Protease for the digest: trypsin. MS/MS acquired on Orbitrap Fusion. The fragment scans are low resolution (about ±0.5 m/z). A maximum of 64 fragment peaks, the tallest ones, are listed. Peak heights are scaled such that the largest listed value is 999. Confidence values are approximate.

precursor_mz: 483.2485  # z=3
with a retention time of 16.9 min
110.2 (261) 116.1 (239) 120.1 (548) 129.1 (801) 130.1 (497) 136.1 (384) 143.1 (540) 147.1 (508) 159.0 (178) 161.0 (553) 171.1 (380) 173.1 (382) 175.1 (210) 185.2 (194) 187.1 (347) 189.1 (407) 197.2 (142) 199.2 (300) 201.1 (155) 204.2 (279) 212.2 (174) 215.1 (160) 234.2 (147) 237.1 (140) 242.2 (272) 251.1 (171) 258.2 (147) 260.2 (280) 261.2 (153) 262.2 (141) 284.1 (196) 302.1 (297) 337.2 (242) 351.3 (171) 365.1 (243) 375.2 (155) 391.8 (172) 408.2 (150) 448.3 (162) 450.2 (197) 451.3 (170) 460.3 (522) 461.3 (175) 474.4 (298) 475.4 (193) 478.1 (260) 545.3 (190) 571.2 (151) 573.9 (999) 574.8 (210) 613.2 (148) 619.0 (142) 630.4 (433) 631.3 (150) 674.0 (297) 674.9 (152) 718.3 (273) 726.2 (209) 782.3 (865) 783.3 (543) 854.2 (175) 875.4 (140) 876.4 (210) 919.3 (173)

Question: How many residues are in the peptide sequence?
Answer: The peptide is 14 residues long.

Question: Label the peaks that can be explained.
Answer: [(147.1, "y1+"), (204.2, "y2+"), (351.3, "y3+"), (408.2, "y4+"), (571.2, "y5+"), (782.3, "y7+"), (391.8, "y7++"), (919.3, "y8+"), (460.3, "y8++"), (545.3, "y10++"), (573.9, "y11++"), (630.4, "y12++"), (674.0, "y13++"), (189.1, "b2+"), (302.1, "b3+"), (129.1, "y1-H2O+"), (187.1, "y2-NH3+"), (171.1, "b2-H2O+"), (284.1, "b3-H2O+"), (161.0, "a2+"), (120.1, "F immonium"), (136.1, "Y immonium"), (783.3, "y7+ iso1")]

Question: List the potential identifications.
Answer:
1. TSIGAVHPNYGFGK 99%

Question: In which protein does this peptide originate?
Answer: Myb protein (Myb, P04197, Drosophila melanogaster), residues 73 to 86.

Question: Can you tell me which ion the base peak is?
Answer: m/z 573.9 is due to y11++, that is, the last 11 residues (GAVHPNYGFGK), charge 2+.

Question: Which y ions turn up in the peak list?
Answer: y1, y2, y3, y4, y5, y7, y8, y10, y11, y12 and y13.